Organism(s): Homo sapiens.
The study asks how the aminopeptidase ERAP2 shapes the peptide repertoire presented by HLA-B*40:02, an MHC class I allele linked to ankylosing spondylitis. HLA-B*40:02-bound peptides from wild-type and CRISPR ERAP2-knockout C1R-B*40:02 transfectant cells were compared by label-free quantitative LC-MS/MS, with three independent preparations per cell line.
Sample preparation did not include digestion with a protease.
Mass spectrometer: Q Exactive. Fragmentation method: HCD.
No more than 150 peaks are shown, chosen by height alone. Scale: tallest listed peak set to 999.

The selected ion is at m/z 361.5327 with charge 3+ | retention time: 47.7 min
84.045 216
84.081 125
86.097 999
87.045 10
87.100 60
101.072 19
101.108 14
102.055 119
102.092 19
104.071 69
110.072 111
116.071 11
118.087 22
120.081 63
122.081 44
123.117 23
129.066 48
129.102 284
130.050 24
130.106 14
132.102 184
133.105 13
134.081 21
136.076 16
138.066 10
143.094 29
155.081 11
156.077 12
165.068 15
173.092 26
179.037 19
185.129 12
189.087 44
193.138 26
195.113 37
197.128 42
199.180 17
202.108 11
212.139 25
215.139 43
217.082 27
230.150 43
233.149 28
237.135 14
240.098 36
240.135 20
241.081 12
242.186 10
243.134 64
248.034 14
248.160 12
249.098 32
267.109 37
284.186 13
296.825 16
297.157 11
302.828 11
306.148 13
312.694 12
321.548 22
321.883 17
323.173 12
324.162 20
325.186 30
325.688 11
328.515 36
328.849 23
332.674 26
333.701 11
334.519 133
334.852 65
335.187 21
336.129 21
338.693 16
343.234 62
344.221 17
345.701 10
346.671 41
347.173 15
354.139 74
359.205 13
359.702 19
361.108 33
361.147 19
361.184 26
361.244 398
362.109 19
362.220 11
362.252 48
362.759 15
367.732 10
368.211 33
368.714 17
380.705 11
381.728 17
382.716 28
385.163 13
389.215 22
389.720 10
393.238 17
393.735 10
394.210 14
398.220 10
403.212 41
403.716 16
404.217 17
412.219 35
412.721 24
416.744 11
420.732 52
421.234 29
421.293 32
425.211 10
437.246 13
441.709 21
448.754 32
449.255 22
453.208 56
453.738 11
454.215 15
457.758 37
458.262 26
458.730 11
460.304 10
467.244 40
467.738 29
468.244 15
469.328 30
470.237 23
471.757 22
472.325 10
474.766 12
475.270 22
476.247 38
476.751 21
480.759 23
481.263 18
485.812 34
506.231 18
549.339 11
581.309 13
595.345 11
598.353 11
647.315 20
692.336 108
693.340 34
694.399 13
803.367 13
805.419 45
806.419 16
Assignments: y1 at 132.10 | b2 at 217.08 | b3 at 354.14 | b4 at 453.21 | b5 at 581.31 | b7++ at 412.22 | b8++ at 476.25 | y2-NH3 at 243.13 | b3-H2O at 336.13 | b6-H2O++ at 338.69 | b7-H2O at 805.42 | b7-H2O++ at 403.21 | b8-H2O++ at 467.24 | b8-NH3++ at 467.74 | a2 at 189.09 | a4 at 425.21 | imm. E-H2O at 84.05 | imm. K-NH3 at 84.08 | imm. L/I at 86.10 | imm. Q at 101.07 | imm. K at 101.11 | imm. E at 102.06 | imm. H at 110.07 | imm. L/I M+1 at 87.10 | y1 M+1 at 133.11 | b7-H2O++ M+1 at 403.72 | b7++ M+1 at 412.72 | b4 M+1 at 454.22 | b8-NH3++ M+1 at 468.24 | b8++ M+1 at 476.75 | b7-H2O M+1 at 806.42
Candidate peptides:
1. SEHVKLEQL (confidence 99%)
Molecular formula: C47H79N13O16
Theoretical neutral mass: 1081.5768 Da
Precursor error: -0.5 ppm
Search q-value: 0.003
Measured neutral mass: 1081.576 Da